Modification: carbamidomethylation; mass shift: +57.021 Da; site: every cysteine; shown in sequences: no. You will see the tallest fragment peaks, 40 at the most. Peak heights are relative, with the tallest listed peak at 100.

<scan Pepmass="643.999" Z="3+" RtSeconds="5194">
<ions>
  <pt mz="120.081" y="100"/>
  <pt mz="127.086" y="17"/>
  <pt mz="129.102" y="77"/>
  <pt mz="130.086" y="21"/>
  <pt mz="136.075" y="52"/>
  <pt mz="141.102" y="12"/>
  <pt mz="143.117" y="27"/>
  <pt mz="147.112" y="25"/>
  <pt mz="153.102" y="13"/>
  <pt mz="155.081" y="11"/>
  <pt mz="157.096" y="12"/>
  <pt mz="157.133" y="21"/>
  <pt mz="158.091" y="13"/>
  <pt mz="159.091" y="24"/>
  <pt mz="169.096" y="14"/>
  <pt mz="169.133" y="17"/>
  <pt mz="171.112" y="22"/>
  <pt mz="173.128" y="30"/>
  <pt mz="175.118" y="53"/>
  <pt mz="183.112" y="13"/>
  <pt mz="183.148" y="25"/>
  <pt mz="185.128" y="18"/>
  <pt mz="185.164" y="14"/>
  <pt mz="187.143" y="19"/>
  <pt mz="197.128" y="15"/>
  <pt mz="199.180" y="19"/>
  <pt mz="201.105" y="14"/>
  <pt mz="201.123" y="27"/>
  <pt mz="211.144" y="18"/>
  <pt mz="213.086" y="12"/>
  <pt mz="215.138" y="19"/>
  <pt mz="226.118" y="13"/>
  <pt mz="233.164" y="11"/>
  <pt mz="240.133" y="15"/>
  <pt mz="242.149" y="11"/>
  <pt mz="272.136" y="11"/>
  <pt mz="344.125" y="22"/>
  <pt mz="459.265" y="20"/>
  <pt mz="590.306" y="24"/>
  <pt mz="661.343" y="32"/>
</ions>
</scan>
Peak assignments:
175.118: y1
661.343: y6
143.117: a2
590.306: y5
171.112: b2
459.265: y4
153.102: b2-18
158.091: y1-17
272.136: y2-17
242.149: b3
Potential peptides:
#1 VAAIQAGLPM[Oxidation]DSVAMAVNR (0.90)
Calculated mass: 1928.9812 Da | Matched intensity: 24% | Precursor neutral mass: 1928.975 Da

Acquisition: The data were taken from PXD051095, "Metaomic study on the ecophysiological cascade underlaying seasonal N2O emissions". Long-term metaproteomics, resolved with metagenomes, was combined with ex situ kinetic tests to study the ecophysiology of a nitrous oxide (N2O)-emitting wastewater treatment plant community across seasons. The aim was to find the environmental and operational triggers of nitrification imbalance that lead to N2O emissions. Runs are activated sludge biomass samples collected over time. Sample details: organism: wastewater treatment plant microbial community; extract: total protein, tryptic peptides. Peptides were produced with trypsin as the protease. MS instrument: Q Exactive Plus | fragmentation: HCD.